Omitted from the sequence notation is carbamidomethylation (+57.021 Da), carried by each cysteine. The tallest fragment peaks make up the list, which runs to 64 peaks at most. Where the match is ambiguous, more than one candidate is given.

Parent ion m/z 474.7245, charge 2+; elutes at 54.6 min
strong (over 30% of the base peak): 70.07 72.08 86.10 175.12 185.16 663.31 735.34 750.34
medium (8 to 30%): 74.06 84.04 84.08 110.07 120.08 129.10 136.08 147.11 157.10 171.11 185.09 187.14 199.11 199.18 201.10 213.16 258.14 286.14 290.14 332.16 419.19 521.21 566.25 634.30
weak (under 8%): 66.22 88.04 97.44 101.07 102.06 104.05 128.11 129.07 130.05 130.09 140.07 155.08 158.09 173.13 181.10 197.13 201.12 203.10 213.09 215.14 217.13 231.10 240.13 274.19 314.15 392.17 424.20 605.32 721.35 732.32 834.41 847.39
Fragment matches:
mz,ion
70.07,P immonium
74.06,a1
84.04,E-H2O immonium
88.04,D immonium
102.06,E immonium
120.08,F immonium
158.09,y1-NH3
171.11,a2
175.12,y1
181.10,b2-H2O
199.11,b2
258.14,a3
286.14,b3
290.14,y2
332.16,y5 2+
419.19,y3
424.20,y7 2+
566.25,y4
663.31,y5
732.32,y6-H2O
750.34,y6
847.39,y7
Best hit: TPSPFEDR, 99%
Modified residues: none; Elemental formula: C41H61N11O15; Precursor mass error: -0.4 ppm; Share of listed intensity explained: 42%; Bond coverage: 7 of 7; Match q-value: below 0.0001; Protein match: Leucine-rich repeat-containing protein 7 (Lrrc7, Q80TE7); Species: Mus musculus; Neutral mass: 947.434 Da; Order not shown by the fragments: none

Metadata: The sample was sourced from Mus musculus. Proteolysis: trypsin. The instrument was Q Exactive Plus.